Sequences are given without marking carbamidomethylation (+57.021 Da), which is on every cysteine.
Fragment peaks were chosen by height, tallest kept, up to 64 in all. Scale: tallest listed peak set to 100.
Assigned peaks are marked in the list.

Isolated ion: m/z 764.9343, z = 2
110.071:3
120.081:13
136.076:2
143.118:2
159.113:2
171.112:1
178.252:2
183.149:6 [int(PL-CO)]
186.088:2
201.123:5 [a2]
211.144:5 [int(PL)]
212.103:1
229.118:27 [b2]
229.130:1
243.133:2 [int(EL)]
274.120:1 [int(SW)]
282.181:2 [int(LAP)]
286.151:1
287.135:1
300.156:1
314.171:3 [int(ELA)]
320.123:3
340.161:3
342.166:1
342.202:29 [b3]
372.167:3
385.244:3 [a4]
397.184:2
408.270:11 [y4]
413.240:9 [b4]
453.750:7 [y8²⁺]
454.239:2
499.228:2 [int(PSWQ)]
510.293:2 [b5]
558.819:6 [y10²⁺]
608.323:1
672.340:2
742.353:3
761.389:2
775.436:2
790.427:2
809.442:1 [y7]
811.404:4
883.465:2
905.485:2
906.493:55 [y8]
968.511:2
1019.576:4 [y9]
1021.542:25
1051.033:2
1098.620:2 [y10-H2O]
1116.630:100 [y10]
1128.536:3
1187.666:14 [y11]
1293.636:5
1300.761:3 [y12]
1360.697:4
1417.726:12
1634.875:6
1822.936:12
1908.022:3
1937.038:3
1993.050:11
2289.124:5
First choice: VELAPLPSWQPVGK[+8.0142]
How sure: 99%
PTMs: a heavy SILAC label on K14 | Molecular formula: C66[13C]6H113N15[15N]2O19 | Calculated monoisotopic mass: 1527.8541 Da | Error: -0.0 ppm | Cleavages seen: 7 of 13 | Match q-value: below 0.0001 | From protein: Intercellular adhesion molecule 1 (ICAM1, P05362) | Location: 116-129 | Residues whose order the peaks leave open: V1-E2, S8-Q10, P11-K14

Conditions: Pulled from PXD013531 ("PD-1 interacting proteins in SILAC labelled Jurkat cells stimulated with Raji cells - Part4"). The sample originates from Homo sapiens. The sample: strain: Jurkat T cells with heavy-labelled Raji B cells; material: PD-1-OST affinity-purified complexes from cell lysate; extract: Strep-Tactin affinity purification. Proteins were cut into peptides with trypsin. MS used: Orbitrap Fusion Lumos. Fragment m/z values are singly charged equivalents where a charge could be assigned, and as recorded otherwise.